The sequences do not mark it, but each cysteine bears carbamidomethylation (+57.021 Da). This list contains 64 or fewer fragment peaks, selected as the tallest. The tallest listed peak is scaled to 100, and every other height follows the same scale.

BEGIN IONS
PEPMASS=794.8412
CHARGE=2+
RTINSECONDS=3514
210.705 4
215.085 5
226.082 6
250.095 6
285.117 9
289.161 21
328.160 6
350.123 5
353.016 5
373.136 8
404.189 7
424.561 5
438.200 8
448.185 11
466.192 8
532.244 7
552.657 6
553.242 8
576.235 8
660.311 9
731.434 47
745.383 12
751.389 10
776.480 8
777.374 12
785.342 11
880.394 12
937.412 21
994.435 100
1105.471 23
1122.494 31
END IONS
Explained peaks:
289.161 y2
404.189 y3
532.244 y4
660.311 y5
880.394 y7
937.412 y8
994.435 y9
1122.494 y10
466.192 b5
1105.471 y10-NH3
553.242 y10-NH3^2+
285.117 b4-H2O
448.185 b5-H2O
576.235 b6-H2O
438.200 a5
785.342 prec-H2O^2+
Top candidate: TGSGYQGGGYQQDNR isolated at M+1 90%
Modifications: none
Molecular formula: C64H94N22O26
Theoretical neutral mass: 1586.6710 Da
Organism: Homo sapiens

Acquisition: Derived from Homo sapiens. Tandem mass spectra were obtained by HCD.